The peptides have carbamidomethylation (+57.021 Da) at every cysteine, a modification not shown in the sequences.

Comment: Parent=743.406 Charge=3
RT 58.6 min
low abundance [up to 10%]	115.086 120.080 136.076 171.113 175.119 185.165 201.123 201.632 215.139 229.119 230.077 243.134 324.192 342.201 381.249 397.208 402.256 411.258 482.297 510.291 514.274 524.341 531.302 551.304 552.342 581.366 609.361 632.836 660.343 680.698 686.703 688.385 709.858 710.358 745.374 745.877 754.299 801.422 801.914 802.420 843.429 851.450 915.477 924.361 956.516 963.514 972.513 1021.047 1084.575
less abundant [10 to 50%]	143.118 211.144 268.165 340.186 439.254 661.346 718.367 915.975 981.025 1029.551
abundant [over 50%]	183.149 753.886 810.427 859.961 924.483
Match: GLPLEVIANGYQISLEEARR (0.99)
Mods: none; Elemental formula: C98H162N28O31; Monoisotopic mass: 2227.1961 Da; Matched intensity: 96%; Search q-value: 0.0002
Ions assigned: imm. Y (136.076) | a(2) (143.118) | b(2) (171.113) | y(1) (175.119) | internal LP-CO (183.149) | internal IS (201.123) | y(3)^2+ (201.632) | internal LP (211.144) | internal LE-CO (215.139) | internal EV (229.119) | internal LE (243.134) | b(3) (268.165) | internal LEV-H2O (324.192) | internal PLE (340.186) | internal LEV (342.201) | b(4) (381.249) | y(3) (402.256) | internal PLEV (439.254) | a(5) (482.297) | b(5) (510.291) | y(4)-NH3 (514.274) | y(4) (531.302) | y(9)^2+ (551.304) | internal PLEVI (552.342) | a(6) (581.366) | b(6) (609.361) | y(10)^2+ (632.836) | y(5) (660.343) | y(11)^2+ (661.346) | y(18)^3+ (686.703) | y(12)-NH3^2+ (709.858) | y(12)-NH3^2+ iso1 (710.358) | y(12)^2+ (718.367) | y(13)-NH3^2+ (745.374) | y(13)-NH3^2+ iso1 (745.877) | y(13)^2+ (753.886) | y(14)-H2O^2+ (801.422) | y(14)-NH3^2+ (801.914) | y(14)-NH3^2+ iso1 (802.420) | y(14)^2+ (810.427) | y(7)-NH3 (843.429) | y(15)-NH3^2+ (851.450) | y(15)^2+ (859.961) | y(16)-H2O^2+ (915.477) | y(16)-NH3^2+ (915.975) | y(16)^2+ (924.483) | y(8)-NH3 (956.516) | y(17)-NH3^2+ (972.513) | y(17)^2+ (981.025) | y(18)-NH3^2+ (1021.047) | y(18)^2+ (1029.551) | y(9)-NH3 (1084.575)

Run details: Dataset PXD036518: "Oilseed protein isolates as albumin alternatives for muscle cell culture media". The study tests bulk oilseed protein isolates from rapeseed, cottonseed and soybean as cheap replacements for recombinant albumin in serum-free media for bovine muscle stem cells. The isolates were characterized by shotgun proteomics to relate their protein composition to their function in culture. The sample: organism: Brassica napus; material: rapeseed protein isolate; extract: alkaline extraction, acid precipitation, soluble at pH 7.2, ultrafiltration 3 kDa. Proteins were cut into peptides with trypsin. Run on Orbitrap Exploris 480, fragmented with HCD.